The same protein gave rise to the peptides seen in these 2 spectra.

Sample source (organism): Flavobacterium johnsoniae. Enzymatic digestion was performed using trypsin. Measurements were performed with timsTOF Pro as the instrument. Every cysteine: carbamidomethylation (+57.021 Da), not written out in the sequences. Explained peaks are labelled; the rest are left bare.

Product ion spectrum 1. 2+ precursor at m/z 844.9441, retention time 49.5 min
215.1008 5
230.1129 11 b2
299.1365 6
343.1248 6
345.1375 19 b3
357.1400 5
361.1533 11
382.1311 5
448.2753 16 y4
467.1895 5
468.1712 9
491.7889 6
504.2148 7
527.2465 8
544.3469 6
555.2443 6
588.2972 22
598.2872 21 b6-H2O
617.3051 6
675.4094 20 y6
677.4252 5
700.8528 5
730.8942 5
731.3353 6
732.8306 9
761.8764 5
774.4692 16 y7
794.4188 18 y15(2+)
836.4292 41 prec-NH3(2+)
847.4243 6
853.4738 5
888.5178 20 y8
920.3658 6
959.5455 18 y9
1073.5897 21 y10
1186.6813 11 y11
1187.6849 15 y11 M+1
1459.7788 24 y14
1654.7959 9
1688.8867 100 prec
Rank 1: TQDASINANVNLTTVK, confident, 99%

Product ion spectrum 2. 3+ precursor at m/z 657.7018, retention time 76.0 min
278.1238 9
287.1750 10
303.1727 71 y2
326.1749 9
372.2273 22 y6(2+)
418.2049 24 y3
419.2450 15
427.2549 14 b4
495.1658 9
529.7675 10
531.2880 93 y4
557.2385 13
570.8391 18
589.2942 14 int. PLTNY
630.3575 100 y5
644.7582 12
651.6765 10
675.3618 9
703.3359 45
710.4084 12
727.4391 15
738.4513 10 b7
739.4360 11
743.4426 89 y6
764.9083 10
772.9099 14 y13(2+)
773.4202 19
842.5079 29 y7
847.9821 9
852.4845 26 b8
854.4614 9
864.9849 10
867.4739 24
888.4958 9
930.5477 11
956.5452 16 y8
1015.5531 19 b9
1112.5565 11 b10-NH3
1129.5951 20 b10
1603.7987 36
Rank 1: VVVEPLTNYNVLVLDQR, confident, 99%

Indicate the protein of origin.
Carbohydrate family 9 binding domain-like (SAMN05444388_101140, A0A1M5FWE4).

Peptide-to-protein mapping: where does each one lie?
VVVEPLTNYNVLVLDQR (386-402), TQDASINANVNLTTVK (538-553).

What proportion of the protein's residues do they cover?
33 of its 808 residues (4%).